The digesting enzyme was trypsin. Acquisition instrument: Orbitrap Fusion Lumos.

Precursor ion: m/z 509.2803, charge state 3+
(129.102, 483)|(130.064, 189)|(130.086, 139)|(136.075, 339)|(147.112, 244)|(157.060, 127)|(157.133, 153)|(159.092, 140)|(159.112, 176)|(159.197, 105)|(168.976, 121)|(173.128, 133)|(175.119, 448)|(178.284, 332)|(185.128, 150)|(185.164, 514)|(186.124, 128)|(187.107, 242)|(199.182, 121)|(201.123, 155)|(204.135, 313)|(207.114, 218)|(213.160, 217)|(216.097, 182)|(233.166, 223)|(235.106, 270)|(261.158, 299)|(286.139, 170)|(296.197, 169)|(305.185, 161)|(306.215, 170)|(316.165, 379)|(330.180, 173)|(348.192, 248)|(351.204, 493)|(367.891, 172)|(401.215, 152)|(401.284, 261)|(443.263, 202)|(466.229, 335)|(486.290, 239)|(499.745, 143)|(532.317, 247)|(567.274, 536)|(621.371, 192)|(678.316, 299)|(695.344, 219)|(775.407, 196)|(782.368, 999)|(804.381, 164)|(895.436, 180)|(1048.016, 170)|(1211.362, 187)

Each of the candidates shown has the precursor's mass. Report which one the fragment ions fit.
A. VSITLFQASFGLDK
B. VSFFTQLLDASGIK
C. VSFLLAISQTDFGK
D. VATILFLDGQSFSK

VSFLLAISQTDFGK, listed as C. b and y ions with a match: 2 for A, 3 for B, 9 for C and 1 for D.

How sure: 0.99
Peak assignments:
ion	m/z
y1-H2O	129.10
y1-NH3	130.09
y1	147.11
a2	159.11
y2-H2O	186.12
b2	187.11
y2	204.14
b3-H2O	316.17
internal SFL-H2O	330.18
internal SFL	348.19
y3	351.20
y4	466.23
y5	567.27
y6-NH3	678.32
y6	695.34
y7	782.37
y8	895.44